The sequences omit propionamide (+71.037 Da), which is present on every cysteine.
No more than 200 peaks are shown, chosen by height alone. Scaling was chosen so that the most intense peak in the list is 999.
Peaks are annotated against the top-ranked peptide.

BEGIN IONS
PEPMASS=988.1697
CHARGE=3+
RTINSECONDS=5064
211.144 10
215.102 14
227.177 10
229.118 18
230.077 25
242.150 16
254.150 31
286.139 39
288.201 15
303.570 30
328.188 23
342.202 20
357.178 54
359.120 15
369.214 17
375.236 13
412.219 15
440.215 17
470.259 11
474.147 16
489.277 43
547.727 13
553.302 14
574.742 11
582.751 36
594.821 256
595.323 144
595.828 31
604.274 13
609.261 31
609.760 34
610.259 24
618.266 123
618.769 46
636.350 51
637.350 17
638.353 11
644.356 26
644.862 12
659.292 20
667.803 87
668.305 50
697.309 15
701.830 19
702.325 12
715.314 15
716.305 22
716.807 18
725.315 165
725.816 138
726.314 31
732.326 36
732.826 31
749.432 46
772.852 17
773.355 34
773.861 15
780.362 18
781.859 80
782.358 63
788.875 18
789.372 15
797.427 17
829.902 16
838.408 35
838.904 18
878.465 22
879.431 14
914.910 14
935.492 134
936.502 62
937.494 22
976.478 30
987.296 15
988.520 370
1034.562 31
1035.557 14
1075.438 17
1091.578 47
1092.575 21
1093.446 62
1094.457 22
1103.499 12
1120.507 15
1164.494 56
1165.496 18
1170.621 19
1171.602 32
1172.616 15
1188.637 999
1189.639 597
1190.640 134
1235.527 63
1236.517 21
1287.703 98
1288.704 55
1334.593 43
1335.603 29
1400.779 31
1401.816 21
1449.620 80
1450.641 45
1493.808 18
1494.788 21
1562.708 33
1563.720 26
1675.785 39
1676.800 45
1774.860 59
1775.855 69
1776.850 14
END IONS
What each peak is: 288.201 is y(2), 375.236 is y(3), 489.277 is y(5), 636.350 is y(6), 749.432 is y(7), 878.465 is y(8), 935.492 is y(9), 1034.562 is y(10), 1091.578 is y(11), 1188.637 is y(12), 594.821 is y(12)²⁺, 1287.703 is y(13), 644.356 is y(13)²⁺, 1400.779 is y(14), 230.077 is b(2), 359.120 is b(3), 474.147 is b(4), 1093.446 is b(10), 1164.494 is b(11), 582.751 is b(11)²⁺, 1235.527 is b(12), 618.266 is b(12)²⁺, 1334.593 is b(13), 667.803 is b(13)²⁺, 1449.620 is b(14), 725.315 is b(14)²⁺, 1562.708 is b(15), 781.859 is b(15)²⁺, 1675.785 is b(16), 838.408 is b(16)²⁺, 1774.860 is b(17), 1170.621 is y(12)-H2O, 1171.602 is y(12)-NH3, 1075.438 is b(10)-H2O, 609.261 is b(12)-H2O²⁺, 609.760 is b(12)-NH3²⁺, 659.292 is b(13)-NH3²⁺, 716.305 is b(14)-H2O²⁺, 772.852 is b(15)-H2O²⁺, 879.431 is b(17)-NH3²⁺, 215.102 is internal-VD, 227.177 is internal-LL, 229.118 is internal-DL, 242.150 is internal-VAA, 254.150 is internal-VPG, 286.139 is internal-AVD, 328.188 is internal-VDL, 342.202 is internal-DLL, 357.178 is internal-AAVD, 440.215 is internal-PGVGE, 553.302 is internal-PGVGEL, 595.323 is y(12)²⁺ isotope, 595.828 is y(12)²⁺ 2nd isotope, 610.259 is b(12)-NH3²⁺ isotope, 618.769 is b(12)²⁺ isotope, 637.350 is y(6) isotope, 638.353 is y(6) 2nd isotope, 644.862 is y(13)²⁺ isotope, 668.305 is b(13)²⁺ isotope, 716.807 is b(14)-H2O²⁺ isotope, 725.816 is b(14)²⁺ isotope, 726.314 is b(14)²⁺ 2nd isotope, 782.358 is b(15)²⁺ isotope, 838.904 is b(16)²⁺ isotope, 936.502 is y(9) isotope, 1035.557 is y(10) isotope, 1092.575 is y(11) isotope, 1094.457 is b(10) isotope, 1165.496 is b(11) isotope, 1189.639 is y(12) isotope, 1190.640 is y(12) 2nd isotope, 1288.704 is y(13) isotope, 1335.603 is b(13) isotope, 1563.720 is b(15) isotope, 1676.800 is b(16) isotope, 1775.855 is b(17) isotope, 1776.850 is b(17) 2nd isotope
Rank 1: DNEDGPQHTVAAVDLLVPGVGELFGGSLR (0.99)
PTMs: none; Mass error: +1.4 ppm; Intensity explained: 83%; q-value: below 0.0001; Order taken from the database: D1-N2, G5-V10, L28-R29

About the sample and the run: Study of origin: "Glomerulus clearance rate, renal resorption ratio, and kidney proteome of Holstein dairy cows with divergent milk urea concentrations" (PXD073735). Source organism: Bos taurus. Experimental condition: strain: German Holstein; material: kidney cortex and medulla; medium: total mixed ration, 15% crude protein. The digestion used trypsin. MS instrument: Q Exactive HF.